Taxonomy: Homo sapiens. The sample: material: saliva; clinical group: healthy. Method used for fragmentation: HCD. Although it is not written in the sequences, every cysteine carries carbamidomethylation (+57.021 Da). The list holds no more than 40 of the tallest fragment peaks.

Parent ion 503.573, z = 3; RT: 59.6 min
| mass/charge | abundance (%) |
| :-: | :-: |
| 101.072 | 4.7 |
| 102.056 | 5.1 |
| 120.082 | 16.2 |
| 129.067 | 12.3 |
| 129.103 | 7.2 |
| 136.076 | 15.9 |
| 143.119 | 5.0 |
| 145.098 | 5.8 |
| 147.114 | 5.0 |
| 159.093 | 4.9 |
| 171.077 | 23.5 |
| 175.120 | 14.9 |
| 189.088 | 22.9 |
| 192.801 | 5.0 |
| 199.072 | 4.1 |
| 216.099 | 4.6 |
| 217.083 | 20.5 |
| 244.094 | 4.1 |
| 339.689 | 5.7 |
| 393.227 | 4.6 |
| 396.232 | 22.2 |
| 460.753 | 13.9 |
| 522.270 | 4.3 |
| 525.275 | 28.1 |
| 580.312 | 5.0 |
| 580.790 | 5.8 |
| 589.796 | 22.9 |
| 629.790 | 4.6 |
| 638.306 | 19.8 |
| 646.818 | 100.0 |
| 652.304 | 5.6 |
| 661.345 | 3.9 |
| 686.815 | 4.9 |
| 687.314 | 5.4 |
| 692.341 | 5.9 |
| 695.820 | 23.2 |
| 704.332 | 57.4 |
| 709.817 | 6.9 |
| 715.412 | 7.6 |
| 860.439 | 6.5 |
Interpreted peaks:
102.06: immonium E
120.08: immonium F
175.12: y1
189.09: a2
199.07: b2-H2O
216.10: int. NE-CO
217.08: b2
244.09: int. NE
339.69: y5^2
393.23: y3
396.23: y6^2
460.75: y7^2
522.27: y4
525.28: y8^2
580.79: y9-H2O^2
589.80: y9^2
638.31: y10-NH3^2
646.82: y10^2
661.35: y5-NH3
695.82: y11-NH3^2
704.33: y11^2
Hits:
#1 TDNEEEIREAFR | very high, 99%
Intensity explained: 74%
Bonds covered: 10 of 11
From protein: Calmodulin-like protein 3 (CALML3, P27482)
Residues: 80-91
Measured neutral mass: 1507.697 Da